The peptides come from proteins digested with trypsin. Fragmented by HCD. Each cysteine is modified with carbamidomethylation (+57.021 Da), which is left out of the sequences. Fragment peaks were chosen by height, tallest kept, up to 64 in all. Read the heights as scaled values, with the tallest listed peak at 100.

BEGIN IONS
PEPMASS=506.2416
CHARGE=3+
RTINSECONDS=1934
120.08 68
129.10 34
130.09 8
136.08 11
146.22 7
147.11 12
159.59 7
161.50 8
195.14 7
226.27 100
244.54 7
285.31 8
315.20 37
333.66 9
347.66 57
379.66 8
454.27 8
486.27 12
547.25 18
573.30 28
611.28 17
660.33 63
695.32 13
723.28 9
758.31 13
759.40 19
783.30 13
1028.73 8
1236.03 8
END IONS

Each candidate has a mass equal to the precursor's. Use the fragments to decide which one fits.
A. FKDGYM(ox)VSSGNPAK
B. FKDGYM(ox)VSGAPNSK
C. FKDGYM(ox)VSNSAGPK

A (FKDGYM(ox)VSSGNPAK). b and y ions matched: 9 for A, 7 for B and 7 for C.

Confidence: confident
What each peak is: imm. F = 120.08, y7 = 660.33, y3 = 315.20, y1-H2O = 129.10, y6 = 573.30, y8 = 759.40, b5 = 611.28, b6 = 758.31, y5 = 486.27, y1 = 147.11, imm. Y = 136.08, b6²⁺ = 379.66, y1-NH3 = 130.09